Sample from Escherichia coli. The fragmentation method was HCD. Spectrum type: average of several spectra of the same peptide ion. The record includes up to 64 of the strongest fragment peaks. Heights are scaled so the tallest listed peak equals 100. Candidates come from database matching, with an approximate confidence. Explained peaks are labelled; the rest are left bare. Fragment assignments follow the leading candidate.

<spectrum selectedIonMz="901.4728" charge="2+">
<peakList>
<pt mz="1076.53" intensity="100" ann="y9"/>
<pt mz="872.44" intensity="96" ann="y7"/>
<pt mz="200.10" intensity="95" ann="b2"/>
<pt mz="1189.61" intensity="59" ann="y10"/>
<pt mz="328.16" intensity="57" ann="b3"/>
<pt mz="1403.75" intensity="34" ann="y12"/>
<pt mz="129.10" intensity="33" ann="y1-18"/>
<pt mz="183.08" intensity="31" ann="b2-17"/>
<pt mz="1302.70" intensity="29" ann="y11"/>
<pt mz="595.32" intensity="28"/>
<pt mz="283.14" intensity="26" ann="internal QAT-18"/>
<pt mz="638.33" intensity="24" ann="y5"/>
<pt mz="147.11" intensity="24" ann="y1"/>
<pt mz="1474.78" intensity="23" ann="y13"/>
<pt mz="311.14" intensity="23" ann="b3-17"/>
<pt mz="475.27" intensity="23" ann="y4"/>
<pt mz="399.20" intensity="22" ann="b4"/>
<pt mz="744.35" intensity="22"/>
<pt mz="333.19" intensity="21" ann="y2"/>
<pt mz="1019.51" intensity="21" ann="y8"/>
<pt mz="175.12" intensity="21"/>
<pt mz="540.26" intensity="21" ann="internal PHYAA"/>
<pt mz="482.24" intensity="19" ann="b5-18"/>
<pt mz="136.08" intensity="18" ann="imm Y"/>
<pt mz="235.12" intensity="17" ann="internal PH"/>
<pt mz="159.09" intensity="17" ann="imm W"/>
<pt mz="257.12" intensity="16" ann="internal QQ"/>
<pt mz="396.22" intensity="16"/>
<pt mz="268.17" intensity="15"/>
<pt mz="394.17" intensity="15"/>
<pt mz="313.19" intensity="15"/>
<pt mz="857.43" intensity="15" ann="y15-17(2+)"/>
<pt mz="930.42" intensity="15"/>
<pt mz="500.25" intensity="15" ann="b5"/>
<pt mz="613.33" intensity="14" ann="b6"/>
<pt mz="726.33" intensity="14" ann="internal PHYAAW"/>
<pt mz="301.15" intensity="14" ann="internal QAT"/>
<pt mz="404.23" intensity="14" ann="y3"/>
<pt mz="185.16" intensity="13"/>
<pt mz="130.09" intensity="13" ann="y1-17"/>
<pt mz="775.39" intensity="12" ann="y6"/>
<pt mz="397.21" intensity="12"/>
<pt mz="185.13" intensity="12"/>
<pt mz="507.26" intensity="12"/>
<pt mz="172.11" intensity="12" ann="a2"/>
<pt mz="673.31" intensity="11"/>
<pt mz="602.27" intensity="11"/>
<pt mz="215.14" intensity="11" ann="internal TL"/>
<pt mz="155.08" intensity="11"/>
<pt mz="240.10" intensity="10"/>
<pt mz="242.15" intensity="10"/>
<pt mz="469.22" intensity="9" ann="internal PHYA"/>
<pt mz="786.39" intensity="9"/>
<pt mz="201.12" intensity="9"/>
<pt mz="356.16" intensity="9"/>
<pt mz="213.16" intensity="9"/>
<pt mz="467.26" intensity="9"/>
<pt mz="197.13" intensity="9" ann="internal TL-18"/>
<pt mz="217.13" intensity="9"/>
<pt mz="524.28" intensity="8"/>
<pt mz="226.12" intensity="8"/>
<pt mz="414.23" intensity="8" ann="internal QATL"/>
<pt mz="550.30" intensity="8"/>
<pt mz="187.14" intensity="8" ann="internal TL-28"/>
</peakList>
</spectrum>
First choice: AQQATLLGFPHYAAWK (prob. 0.99)
Formula: C86H124N22O21; Share of listed intensity explained: 76%; Source protein: Dipeptidyl carboxypeptidase (dcp, P24171); Species: Escherichia coli; Order not fixed by the main ion series: A1-Q2